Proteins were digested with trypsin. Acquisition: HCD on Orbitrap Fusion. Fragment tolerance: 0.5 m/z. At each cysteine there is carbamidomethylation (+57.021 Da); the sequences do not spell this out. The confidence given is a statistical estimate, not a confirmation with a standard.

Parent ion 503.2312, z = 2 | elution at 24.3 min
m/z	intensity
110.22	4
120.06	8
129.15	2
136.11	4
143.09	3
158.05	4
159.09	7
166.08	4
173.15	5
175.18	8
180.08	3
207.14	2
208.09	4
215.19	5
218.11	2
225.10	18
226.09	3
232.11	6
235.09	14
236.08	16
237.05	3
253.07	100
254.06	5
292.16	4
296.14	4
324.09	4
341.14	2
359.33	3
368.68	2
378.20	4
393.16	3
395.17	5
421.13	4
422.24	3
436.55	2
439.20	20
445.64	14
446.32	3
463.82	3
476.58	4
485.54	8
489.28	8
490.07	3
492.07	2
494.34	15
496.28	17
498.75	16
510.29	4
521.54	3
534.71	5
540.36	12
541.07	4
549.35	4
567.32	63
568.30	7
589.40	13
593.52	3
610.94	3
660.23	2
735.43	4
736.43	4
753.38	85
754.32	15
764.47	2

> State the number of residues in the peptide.
8 residues in total.

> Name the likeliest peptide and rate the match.
DHWATYGR
Probability correct: 99%

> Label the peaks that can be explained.
immonium H: 110.22
immonium Y: 136.11
immonium W: 159.09
y1: 175.18
a2: 225.10
y2: 232.11
b2-18: 235.09
b2-17: 236.08
b2: 253.07
y3-17: 378.20
y3: 395.17
b3-18: 421.13
b3: 439.20
y7^2: 445.64
precursor-18^2: 494.34
y4: 496.28
b4: 510.29
y5-18: 549.35
y5: 567.32
y5 isotope: 568.30
y6-18: 735.43
y6: 753.38
y6 isotope: 754.32

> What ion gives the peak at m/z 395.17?
m/z 395.17 corresponds to y3, i.e. the last 3 residues (YGR), charge 1+.

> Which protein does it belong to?
phosphoglucomutase (alpha-D-glucose-1,6-bisphosphate-dependent) (SB4_17560, A0A147IK10, Sphingomonas sanguinis), residues 402 to 409; it is shared, with other genes numbering 4.

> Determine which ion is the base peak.
At m/z 253.07 the ion is b2, which denotes the first 2 residues (DH), charge 1+.

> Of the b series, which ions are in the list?
b2, b3 and b4.